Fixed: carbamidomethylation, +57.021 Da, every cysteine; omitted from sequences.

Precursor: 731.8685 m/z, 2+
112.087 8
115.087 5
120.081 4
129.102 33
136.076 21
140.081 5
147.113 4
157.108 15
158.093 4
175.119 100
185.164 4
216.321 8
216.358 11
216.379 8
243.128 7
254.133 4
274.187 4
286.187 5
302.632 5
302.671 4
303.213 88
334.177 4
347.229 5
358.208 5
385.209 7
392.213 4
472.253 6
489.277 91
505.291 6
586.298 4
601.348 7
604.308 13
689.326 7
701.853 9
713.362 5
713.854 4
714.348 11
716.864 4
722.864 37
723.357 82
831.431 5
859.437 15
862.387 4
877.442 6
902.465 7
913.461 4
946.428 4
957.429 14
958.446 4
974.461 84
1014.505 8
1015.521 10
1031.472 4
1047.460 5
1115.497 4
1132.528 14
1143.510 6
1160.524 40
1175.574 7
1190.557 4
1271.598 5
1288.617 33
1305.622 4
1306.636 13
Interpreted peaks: y1 +R 175.119, y2 +K 303.213, y4 +GE 489.277, y5 +D 604.308, y7 +EE 862.387, y11 1306.636, b5 601.348, b7 +EE 859.437, b8 +D 974.461, b9 +G 1031.472, b10 +E 1160.524, b11 +K 1288.617, y1-H2O 157.108, y1-NH3 158.093, y2-NH3 286.187, y4-NH3 472.253, y5-H2O 586.298, y8-NH3 958.446, b6-NH3 713.362, b8-NH3 957.429, b11-NH3 1271.598, a10 1132.528, prec-H2O++ 722.864, prec-NH3++ 723.357, imm(R-NH3) 112.087
Matches: {"RMSIIEEDGEKR": 0.99}
Mods: none | Molecular formula: C59H103N19O22S | Precursor error: -1.5 ppm | Share of listed intensity explained: 72% | Bond coverage: 7 of 11 | Measured neutral mass: 1461.722 Da

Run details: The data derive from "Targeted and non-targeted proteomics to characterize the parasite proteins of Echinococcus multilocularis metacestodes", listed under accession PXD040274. The sample originates from Echinococcus multilocularis. Sample conditions: material: metacestode vesicle tissue; method: nanoLC C18, Q Exactive, data-dependent label-free. Proteins were cut into peptides with trypsin. Tandem mass spectra were obtained by HCD.